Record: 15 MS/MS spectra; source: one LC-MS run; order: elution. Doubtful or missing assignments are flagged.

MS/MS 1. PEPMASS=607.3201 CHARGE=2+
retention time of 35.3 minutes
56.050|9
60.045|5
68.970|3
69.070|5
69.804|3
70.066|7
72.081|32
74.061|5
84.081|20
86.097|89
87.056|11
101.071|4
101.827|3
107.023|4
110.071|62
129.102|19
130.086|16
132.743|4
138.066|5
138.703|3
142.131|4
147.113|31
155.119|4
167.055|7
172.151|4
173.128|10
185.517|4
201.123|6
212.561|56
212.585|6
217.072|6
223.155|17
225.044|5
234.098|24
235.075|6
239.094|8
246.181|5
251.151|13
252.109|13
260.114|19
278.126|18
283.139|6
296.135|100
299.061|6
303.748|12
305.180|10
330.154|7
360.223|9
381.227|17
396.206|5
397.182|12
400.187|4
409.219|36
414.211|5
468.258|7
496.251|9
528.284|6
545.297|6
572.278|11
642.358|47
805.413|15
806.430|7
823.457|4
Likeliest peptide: GTHIYPGQNVK
Probability: 99%
Modifications: none
Monoisotopic mass: 1212.6251 Da
Organism: Fructobacillus tropaeoli
Precursor neutral mass: 1212.626 Da
Order not shown by the fragments: G1-T2, G7-Q8
Assigned peaks:
| m/z | ion |
|---|---|
| 70.066 | imm P |
| 72.081 | imm V |
| 74.061 | imm T |
| 84.081 | imm K-NH3 |
| 86.097 | imm L/I |
| 87.056 | imm N |
| 101.071 | imm Q |
| 110.071 | imm H |
| 129.102 | y1-H2O |
| 130.086 | y1-NH3 |
| 147.113 | y1 |
| 223.155 | HI-CO internal |
| 246.181 | y2 |
| 251.151 | HI internal |
| 278.126 | b3-H2O |
| 283.139 | PGQ internal |
| 296.135 | b3 |
| 360.223 | y3 |
| 381.227 | a4 |
| 397.182 | PGQN internal |
| 409.219 | b4 |
| 414.211 | HIY internal |
| 496.251 | PGQNV internal |
| 528.284 | y9++ |
| 545.297 | y5 |
| 572.278 | b5 |
| 642.358 | y6 |
| 805.413 | y7 |

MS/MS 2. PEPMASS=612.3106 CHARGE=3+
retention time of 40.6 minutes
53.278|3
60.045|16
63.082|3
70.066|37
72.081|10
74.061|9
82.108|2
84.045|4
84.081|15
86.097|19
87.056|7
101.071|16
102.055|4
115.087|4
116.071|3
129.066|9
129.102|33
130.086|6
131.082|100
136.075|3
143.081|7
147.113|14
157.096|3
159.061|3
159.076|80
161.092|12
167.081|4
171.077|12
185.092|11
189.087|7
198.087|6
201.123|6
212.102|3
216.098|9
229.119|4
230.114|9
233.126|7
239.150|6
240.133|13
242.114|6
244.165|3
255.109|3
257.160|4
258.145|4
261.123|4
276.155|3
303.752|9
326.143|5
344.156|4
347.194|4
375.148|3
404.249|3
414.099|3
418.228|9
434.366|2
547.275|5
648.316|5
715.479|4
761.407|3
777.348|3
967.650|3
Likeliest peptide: SAAGSQKPYPSLTEAAEK
Probability: 99%
Modifications: none
Monoisotopic mass: 1833.9109 Da
Precursor neutral mass: 1833.910 Da
Order not shown by the fragments: S1-A2, G4-S11
Assigned peaks:
| m/z | ion |
|---|---|
| 60.045 | a1 |
| 70.066 | imm P |
| 74.061 | y1++ |
| 84.045 | imm E-H2O |
| 84.081 | imm K-NH3 |
| 86.097 | imm L/I |
| 101.071 | imm Q |
| 102.055 | imm E |
| 115.087 | AA-CO internal |
| 129.066 | AG internal |
| 129.102 | y1-H2O |
| 130.086 | y1-NH3 |
| 131.082 | a2 |
| 136.075 | imm Y |
| 143.081 | AA internal |
| 147.113 | y1 |
| 157.096 | PS-CO internal |
| 159.076 | b2 |
| 167.081 | PS-H2O internal |
| 185.092 | PS internal |
| 198.087 | SQ-H2O internal |
| 201.123 | SL internal |
| 212.102 | b3-H2O |
| 216.098 | SQ internal |
| 230.114 | b3 |
| 233.126 | PY-CO internal |
| 257.160 | QK internal |
| 258.145 | y2-H2O |
| 261.123 | PY internal |
| 276.155 | y2 |
| 344.156 | AGSQ internal |
| 347.194 | y3 |
| 418.228 | y4 |
| 547.275 | y5 |
| 648.316 | y6 |
| 761.407 | y7 |

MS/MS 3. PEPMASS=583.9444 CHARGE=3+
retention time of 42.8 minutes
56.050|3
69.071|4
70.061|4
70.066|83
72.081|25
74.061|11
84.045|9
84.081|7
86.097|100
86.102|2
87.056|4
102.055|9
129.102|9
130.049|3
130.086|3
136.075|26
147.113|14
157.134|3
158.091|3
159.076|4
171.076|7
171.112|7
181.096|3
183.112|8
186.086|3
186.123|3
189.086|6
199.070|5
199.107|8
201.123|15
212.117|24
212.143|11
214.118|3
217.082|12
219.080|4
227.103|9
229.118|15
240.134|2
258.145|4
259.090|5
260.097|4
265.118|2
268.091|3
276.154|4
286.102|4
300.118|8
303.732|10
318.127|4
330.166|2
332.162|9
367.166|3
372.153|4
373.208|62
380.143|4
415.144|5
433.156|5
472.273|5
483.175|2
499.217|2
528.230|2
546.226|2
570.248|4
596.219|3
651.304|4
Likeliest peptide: IDTSEYPTGENAVPEK
Probability: 90%
Modifications: none
Monoisotopic mass: 1748.8105 Da
Organism: Fructobacillus tropaeoli
Precursor neutral mass: 1748.811 Da
Order not shown by the fragments: I1-D2, S4-A12
Assigned peaks:
| m/z | ion |
|---|---|
| 70.066 | imm P |
| 72.081 | imm V |
| 74.061 | y1++ |
| 84.045 | imm E-H2O |
| 84.081 | imm K-NH3 |
| 86.097 | imm L/I |
| 87.056 | imm N |
| 102.055 | imm E |
| 129.102 | y1-H2O |
| 130.086 | y1-NH3 |
| 136.075 | imm Y |
| 147.113 | y1 |
| 158.091 | NA-CO internal |
| 159.076 | TG internal |
| 171.076 | TS-H2O internal |
| 171.112 | AV internal |
| 181.096 | PT-H2O internal |
| 186.086 | NA internal |
| 189.086 | TS internal |
| 199.070 | DT-H2O internal |
| 199.107 | PT internal |
| 201.123 | a2 |
| 217.082 | DT internal |
| 227.103 | PE internal |
| 229.118 | b2 |
| 258.145 | y2-H2O |
| 276.154 | y2 |
| 300.118 | TSE-H2O internal |
| 318.127 | TSE internal |
| 330.166 | b3 |
| 372.153 | GENA internal |
| 373.208 | y3 |
| 380.143 | SEY internal |
| 433.156 | DTSE internal |
| 472.273 | y4 |
| 499.217 | PTGEN internal |
| 528.230 | b5-H2O |
| 570.248 | PTGENA internal |

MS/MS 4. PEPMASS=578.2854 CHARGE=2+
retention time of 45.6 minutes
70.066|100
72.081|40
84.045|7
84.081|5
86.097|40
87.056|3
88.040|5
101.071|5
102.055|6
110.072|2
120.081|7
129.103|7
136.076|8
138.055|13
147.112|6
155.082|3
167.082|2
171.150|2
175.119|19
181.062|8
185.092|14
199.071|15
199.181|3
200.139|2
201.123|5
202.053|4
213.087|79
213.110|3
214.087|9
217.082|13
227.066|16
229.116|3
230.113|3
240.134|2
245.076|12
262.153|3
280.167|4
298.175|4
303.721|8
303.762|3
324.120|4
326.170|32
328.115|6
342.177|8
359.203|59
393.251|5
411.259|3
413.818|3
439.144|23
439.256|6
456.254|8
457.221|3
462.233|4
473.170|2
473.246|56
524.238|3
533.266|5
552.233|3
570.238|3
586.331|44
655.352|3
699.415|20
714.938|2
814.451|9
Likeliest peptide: EDPDLLNPSR
Probability: 99%
Modifications: none
Monoisotopic mass: 1154.5568 Da
Organism: Fructobacillus tropaeoli
Precursor neutral mass: 1154.556 Da
Order not shown by the fragments: E1-D2, P3-D4
Assigned peaks:
| m/z | ion |
|---|---|
| 70.066 | imm P |
| 84.045 | imm E-H2O |
| 86.097 | imm L/I |
| 87.056 | imm N |
| 88.040 | imm D |
| 102.055 | a1 |
| 167.082 | PS-H2O internal |
| 175.119 | y1 |
| 185.092 | PS internal |
| 201.123 | DL-CO internal |
| 213.087 | DP internal |
| 217.082 | a2 |
| 227.066 | b2-H2O |
| 229.116 | DL internal |
| 245.076 | b2 |
| 262.153 | y2 |
| 324.120 | b3-H2O |
| 326.170 | PDL internal |
| 328.115 | DPD internal |
| 342.177 | y3-NH3 |
| 359.203 | y3 |
| 439.144 | b4-H2O |
| 439.256 | PDLL internal |
| 456.254 | y8++ |
| 473.246 | y4 |
| 552.233 | b5-H2O |
| 570.238 | b5 |
| 586.331 | y5 |
| 699.415 | y6 |

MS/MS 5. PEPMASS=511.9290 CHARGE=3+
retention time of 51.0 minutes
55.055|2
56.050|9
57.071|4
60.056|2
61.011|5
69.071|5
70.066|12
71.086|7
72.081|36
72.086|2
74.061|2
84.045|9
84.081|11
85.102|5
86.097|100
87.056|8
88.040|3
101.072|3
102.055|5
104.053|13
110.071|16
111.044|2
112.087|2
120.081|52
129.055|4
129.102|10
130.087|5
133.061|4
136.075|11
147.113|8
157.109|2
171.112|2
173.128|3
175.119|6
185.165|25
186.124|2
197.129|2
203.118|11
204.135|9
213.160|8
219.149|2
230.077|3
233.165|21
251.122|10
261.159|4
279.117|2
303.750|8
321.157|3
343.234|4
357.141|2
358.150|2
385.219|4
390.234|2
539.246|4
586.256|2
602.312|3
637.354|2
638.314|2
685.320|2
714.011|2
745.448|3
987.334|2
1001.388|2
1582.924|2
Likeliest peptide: IVFIDNGHVGYDGK
Probability: 90%
Modifications: none
Monoisotopic mass: 1532.7623 Da
Organism: Fructobacillus tropaeoli
Precursor neutral mass: 1532.765 Da
Order not shown by the fragments: I1-V2, F3-H8, G10-D12
Assigned peaks:
| m/z | ion |
|---|---|
| 72.081 | imm V |
| 74.061 | y1++ |
| 84.081 | imm K-NH3 |
| 86.097 | imm L/I |
| 87.056 | imm N |
| 88.040 | imm D |
| 110.071 | imm H |
| 120.081 | imm F |
| 129.102 | y1-H2O |
| 130.087 | y1-NH3 |
| 136.075 | imm Y |
| 147.113 | y1 |
| 185.165 | a2 |
| 186.124 | y2-H2O |
| 204.135 | y2 |
| 213.160 | b2 |
| 230.077 | DN internal |
| 233.165 | FI-CO internal |
| 261.159 | FI internal |
| 539.246 | y5 |
| 638.314 | y6 |

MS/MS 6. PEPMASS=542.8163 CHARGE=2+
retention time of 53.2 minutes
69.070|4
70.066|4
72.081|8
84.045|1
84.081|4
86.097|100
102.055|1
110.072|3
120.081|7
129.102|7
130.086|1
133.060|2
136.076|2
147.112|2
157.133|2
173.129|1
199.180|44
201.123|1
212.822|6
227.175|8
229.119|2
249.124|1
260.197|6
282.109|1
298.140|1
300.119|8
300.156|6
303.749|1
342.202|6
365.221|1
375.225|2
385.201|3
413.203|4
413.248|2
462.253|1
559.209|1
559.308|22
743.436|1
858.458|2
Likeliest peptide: IIDAIPSDLK
Probability: 99%
Modifications: none
Monoisotopic mass: 1083.6176 Da
Organism: Fructobacillus tropaeoli
Precursor neutral mass: 1083.618 Da
Order not shown by the fragments: A4-I5
Assigned peaks:
| m/z | ion |
|---|---|
| 70.066 | imm P |
| 84.081 | imm K-NH3 |
| 86.097 | imm L/I |
| 129.102 | y1-H2O |
| 130.086 | y1-NH3 |
| 147.112 | y1 |
| 199.180 | a2 |
| 201.123 | ID-CO internal |
| 227.175 | b2 |
| 229.119 | ID internal |
| 260.197 | y2 |
| 282.109 | PSD-H2O internal |
| 300.119 | PSD internal |
| 300.156 | IDA internal |
| 342.202 | b3 |
| 375.225 | y3 |
| 413.203 | IPSD internal |
| 462.253 | y4 |
| 559.308 | y5 |
| 743.436 | y7 |
| 858.458 | y8 |

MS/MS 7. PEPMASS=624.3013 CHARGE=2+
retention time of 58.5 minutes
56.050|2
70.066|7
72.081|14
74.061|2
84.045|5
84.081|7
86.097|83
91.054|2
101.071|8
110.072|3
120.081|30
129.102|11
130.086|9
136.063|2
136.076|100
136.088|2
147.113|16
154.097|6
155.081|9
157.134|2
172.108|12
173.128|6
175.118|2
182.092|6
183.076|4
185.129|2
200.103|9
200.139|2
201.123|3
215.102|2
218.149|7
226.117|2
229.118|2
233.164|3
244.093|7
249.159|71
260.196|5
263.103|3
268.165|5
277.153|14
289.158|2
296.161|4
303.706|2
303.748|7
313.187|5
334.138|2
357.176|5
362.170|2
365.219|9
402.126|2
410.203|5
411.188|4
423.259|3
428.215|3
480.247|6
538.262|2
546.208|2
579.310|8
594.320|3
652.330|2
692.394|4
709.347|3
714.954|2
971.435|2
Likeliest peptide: YLFDDNGYLK
Probability: 99%
Modifications: none
Monoisotopic mass: 1246.5870 Da
Organism: Fructobacillus tropaeoli
Precursor neutral mass: 1246.588 Da
Order not shown by the fragments: Y1-L2, F3-D4, N6-G7
Assigned peaks:
| m/z | ion |
|---|---|
| 84.081 | imm K-NH3 |
| 86.097 | imm L/I |
| 120.081 | imm F |
| 129.102 | y1-H2O |
| 130.086 | y1-NH3 |
| 136.076 | imm Y |
| 147.113 | y1 |
| 249.159 | a2 |
| 260.196 | y2 |
| 263.103 | FD internal |
| 277.153 | b2 |
| 402.126 | DDNG internal |
| 423.259 | y3 |
| 594.320 | y5 |
| 709.347 | y6 |
| 971.435 | y8 |
Likely also present: QAIDQIVDFAK (2+), giving b2 200.103, y2 218.149, b3 313.187, y3 365.219, b4 428.215, y5 579.310, y6 692.394

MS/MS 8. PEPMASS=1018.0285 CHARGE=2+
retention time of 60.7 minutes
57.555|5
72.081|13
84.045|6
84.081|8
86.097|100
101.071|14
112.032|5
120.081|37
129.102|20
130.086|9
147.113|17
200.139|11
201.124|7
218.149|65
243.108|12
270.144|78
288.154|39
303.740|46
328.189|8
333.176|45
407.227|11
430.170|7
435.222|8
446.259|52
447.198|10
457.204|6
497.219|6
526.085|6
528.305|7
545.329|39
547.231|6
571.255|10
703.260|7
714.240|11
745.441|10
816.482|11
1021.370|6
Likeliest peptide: SSLFGNQSQAQAASIVLDAK
Probability: 90%
Modifications: none
Monoisotopic mass: 2034.0382 Da
Organism: Fructobacillus tropaeoli
Precursor neutral mass: 2034.042 Da
Order not shown by the fragments: S1-L3, G5-A12, S14-I15
Assigned peaks:
| m/z | ion |
|---|---|
| 72.081 | imm V |
| 84.045 | imm Q-NH3 |
| 84.081 | imm K-NH3 |
| 86.097 | imm L/I |
| 101.071 | imm Q |
| 120.081 | imm F |
| 129.102 | y1-H2O |
| 130.086 | y1-NH3 |
| 147.113 | y1 |
| 200.139 | y2-H2O |
| 201.124 | y2-NH3 |
| 218.149 | y2 |
| 243.108 | NQ internal |
| 270.144 | b3-H2O |
| 288.154 | b3 |
| 333.176 | y3 |
| 407.227 | a4 |
| 435.222 | b4 |
| 446.259 | y4 |
| 447.198 | FGNQ internal |
| 528.305 | y5-NH3 |
| 545.329 | y5 |
| 745.441 | y7 |
| 816.482 | y8 |

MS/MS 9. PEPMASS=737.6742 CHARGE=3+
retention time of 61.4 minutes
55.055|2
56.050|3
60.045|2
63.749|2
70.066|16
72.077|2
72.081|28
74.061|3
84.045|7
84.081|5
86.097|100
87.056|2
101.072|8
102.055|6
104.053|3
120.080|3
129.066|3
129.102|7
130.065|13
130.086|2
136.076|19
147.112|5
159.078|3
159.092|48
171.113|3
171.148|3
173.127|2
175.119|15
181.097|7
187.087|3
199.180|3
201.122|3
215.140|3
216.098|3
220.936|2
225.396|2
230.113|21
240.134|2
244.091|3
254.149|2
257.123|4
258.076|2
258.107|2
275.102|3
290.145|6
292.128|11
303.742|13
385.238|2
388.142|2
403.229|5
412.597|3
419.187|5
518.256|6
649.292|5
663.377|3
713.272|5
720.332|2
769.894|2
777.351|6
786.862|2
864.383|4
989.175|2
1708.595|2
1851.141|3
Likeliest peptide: YQSGDQQQWLLSGAMVEDR
Probability: 99%
Modifications: none
Monoisotopic mass: 2210.0062 Da
Organism: Fructobacillus tropaeoli
Precursor neutral mass: 2210.001 Da
Order not shown by the fragments: Y1-Q2, S3-L11
Assigned peaks:
| m/z | ion |
|---|---|
| 60.045 | imm S |
| 72.081 | imm V |
| 84.045 | imm E-H2O |
| 86.097 | imm L/I |
| 101.072 | imm Q |
| 102.055 | imm E |
| 104.053 | imm M |
| 129.066 | GA internal |
| 136.076 | imm Y |
| 159.092 | imm W |
| 173.127 | LS-CO internal |
| 175.119 | y1 |
| 201.122 | LS internal |
| 216.098 | QS internal |
| 244.091 | DQ internal |
| 257.123 | QQ internal |
| 275.102 | b2-NH3 |
| 290.145 | y2 |
| 292.128 | b2 |
| 388.142 | QSGD internal |
| 419.187 | y3 |
| 518.256 | y4 |
| 649.292 | y5 |
| 720.332 | y6 |
| 777.351 | y7 |
| 864.383 | y8 |

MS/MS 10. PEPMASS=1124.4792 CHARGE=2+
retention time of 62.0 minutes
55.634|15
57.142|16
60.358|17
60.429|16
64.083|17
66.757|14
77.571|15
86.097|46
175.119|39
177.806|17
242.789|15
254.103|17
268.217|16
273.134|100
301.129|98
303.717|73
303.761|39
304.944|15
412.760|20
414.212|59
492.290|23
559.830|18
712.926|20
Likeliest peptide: NWIESDEYSGPDM[Oxidation]TDFGLR
Probability: 60%
Precursor neutral mass: 2246.944 Da
Assigned peaks:
| m/z | ion |
|---|---|
| 86.097 | imm L/I |
| 175.119 | y1 |
| 273.134 | a2 |
| 301.129 | b2 |
| 414.212 | b3 |
| 492.290 | y4 |

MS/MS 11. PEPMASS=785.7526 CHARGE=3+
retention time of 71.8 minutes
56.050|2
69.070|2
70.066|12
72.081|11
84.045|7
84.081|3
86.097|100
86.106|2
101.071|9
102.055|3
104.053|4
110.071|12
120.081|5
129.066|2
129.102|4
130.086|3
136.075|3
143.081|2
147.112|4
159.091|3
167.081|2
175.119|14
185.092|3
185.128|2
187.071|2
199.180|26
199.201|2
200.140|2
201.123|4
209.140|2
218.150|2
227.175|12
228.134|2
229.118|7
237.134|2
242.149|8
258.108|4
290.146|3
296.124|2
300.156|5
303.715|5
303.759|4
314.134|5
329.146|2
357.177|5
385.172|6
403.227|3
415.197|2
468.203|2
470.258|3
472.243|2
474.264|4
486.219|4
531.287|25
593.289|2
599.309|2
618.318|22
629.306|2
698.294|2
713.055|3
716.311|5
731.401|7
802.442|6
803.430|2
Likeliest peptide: LIPSEATTELQIDAAALSGAIDR
Probability: 90%
Modifications: none
Monoisotopic mass: 2354.2329 Da
Organism: Fructobacillus tropaeoli
Precursor neutral mass: 2354.236 Da
Order not shown by the fragments: P3-A15
Assigned peaks:
| m/z | ion |
|---|---|
| 70.066 | imm P |
| 84.045 | imm E-H2O |
| 86.097 | imm L/I |
| 101.071 | imm Q |
| 102.055 | imm E |
| 129.066 | GA internal |
| 143.081 | AA internal |
| 167.081 | PS-H2O internal |
| 175.119 | y1 |
| 185.092 | PS internal |
| 185.128 | AL internal |
| 187.071 | DA internal |
| 199.180 | a2 |
| 201.123 | LS internal |
| 227.175 | b2 |
| 229.118 | ID internal |
| 242.149 | LQ internal |
| 258.108 | DAA internal |
| 290.146 | y2 |
| 296.124 | PSE-H2O internal |
| 300.156 | IDA internal |
| 314.134 | PSE internal |
| 329.146 | DAAA internal |
| 357.177 | QID internal |
| 385.172 | PSEA internal |
| 403.227 | y3 |
| 470.258 | LQID internal |
| 474.264 | y4 |
| 486.219 | PSEAT internal |
| 531.287 | y5 |
| 618.318 | y6 |
| 731.401 | y7 |
| 802.442 | y8 |

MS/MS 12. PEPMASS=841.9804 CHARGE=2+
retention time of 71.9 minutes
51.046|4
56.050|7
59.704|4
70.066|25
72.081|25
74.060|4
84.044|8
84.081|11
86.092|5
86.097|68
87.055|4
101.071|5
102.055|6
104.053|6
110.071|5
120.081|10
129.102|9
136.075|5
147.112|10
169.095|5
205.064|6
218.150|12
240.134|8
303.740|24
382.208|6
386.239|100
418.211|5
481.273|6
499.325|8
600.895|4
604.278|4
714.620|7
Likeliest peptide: AGLGM[Oxidation]VDGILQLIPAAK
Probability: 90%
Modifications: oxidation on M5
Monoisotopic mass: 1681.9437 Da
Organism: Fructobacillus tropaeoli
Precursor neutral mass: 1681.946 Da
Order not shown by the fragments: A1-L12, P14-A15
Assigned peaks:
| m/z | ion |
|---|---|
| 70.066 | imm P |
| 72.081 | imm V |
| 84.044 | imm Q-NH3 |
| 84.081 | imm K-NH3 |
| 86.097 | imm L/I |
| 101.071 | a2 |
| 104.053 | imm M |
| 129.102 | y1-H2O |
| 147.112 | y1 |
| 169.095 | PA internal |
| 205.064 | GM[Oxidation] internal |
| 218.150 | y2 |
| 240.134 | PAA internal |
| 382.208 | b5-CH4SO |
| 386.239 | y4 |
| 499.325 | y5 |

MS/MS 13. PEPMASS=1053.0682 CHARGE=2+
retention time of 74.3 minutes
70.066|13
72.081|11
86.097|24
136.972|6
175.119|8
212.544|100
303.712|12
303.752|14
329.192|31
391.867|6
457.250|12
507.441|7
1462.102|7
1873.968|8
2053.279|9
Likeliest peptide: SSLTESLYATLIQAGIQPGR
Probability: 60%
Precursor neutral mass: 2104.122 Da
Assigned peaks:
| m/z | ion |
|---|---|
| 70.066 | imm P |
| 86.097 | imm L/I |
| 175.119 | y1 |
| 329.192 | y3 |
| 457.250 | y4 |
| 1873.968 | b18 |

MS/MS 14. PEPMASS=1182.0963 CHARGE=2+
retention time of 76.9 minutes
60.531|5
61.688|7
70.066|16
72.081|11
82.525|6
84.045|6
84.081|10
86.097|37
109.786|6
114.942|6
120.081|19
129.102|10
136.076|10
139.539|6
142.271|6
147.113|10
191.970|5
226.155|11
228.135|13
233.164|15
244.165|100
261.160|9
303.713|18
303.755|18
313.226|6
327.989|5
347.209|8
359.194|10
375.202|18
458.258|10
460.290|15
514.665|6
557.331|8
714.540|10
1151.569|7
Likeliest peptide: FLGGIEDM[Oxidation]QDLPDVLFVVDPK
Probability: 90%
Modifications: oxidation on M8
Monoisotopic mass: 2362.1767 Da
Organism: Fructobacillus tropaeoli
Precursor neutral mass: 2362.178 Da
Order not shown by the fragments: F1-L2, I5-F16
Assigned peaks:
| m/z | ion |
|---|---|
| 70.066 | imm P |
| 72.081 | imm V |
| 84.045 | imm E-H2O |
| 84.081 | imm K-NH3 |
| 86.097 | imm L/I |
| 120.081 | imm F |
| 129.102 | y1-H2O |
| 147.113 | y1 |
| 226.155 | y2-H2O |
| 228.135 | LGG internal |
| 233.164 | a2 |
| 244.165 | y2 |
| 261.160 | b2 |
| 347.209 | a4 |
| 359.194 | y3 |
| 375.202 | b4 |
| 458.258 | y4 |
| 557.331 | y5 |

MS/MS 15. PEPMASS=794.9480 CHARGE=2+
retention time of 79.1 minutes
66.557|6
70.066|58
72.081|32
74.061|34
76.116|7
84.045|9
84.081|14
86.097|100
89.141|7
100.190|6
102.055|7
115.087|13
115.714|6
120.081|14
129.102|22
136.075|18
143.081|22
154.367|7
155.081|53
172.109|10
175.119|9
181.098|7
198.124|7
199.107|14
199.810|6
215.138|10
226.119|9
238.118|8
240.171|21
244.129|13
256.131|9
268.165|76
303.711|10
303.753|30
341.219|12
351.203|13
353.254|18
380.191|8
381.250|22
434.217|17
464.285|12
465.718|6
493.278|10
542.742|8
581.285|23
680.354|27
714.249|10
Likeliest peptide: AATPGILTAIVFGMAR
Probability: 90%
Modifications: none
Monoisotopic mass: 1587.8807 Da
Organism: Fructobacillus tropaeoli
Precursor neutral mass: 1587.881 Da
Order not shown by the fragments: P4-I10, G13-A15
Assigned peaks:
| m/z | ion |
|---|---|
| 70.066 | imm P |
| 72.081 | imm V |
| 74.061 | imm T |
| 86.097 | imm L/I |
| 115.087 | a2 |
| 120.081 | imm F |
| 143.081 | b2 |
| 155.081 | PG internal |
| 175.119 | y1 |
| 181.098 | TP-H2O internal |
| 199.107 | TP internal |
| 215.138 | LT internal |
| 226.119 | b3-H2O |
| 238.118 | TPG-H2O internal |
| 244.129 | b3 |
| 256.131 | TPG internal |
| 268.165 | PGI internal |
| 380.191 | b5-H2O |
| 381.250 | PGIL internal |
| 434.217 | y4 |
| 493.278 | b6-H2O |
| 581.285 | y5 |
| 680.354 | y6 |

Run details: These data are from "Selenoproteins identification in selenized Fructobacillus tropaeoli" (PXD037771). The sample comes from Fructobacillus tropaeoli. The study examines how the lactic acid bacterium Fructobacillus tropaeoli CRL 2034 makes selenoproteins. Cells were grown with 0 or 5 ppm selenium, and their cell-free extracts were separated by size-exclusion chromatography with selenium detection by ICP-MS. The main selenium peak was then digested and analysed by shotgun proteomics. The sample: strain: CRL 2034; material: cell-free extract; medium: MRSf; time: 24 h growth; extract: size-exclusion chromatography selenium peak fraction, trypsin digest. Peptides were generated by digestion with trypsin. The peptide ions were fragmented by HCD; the mass spectrometer was Q Exactive HF.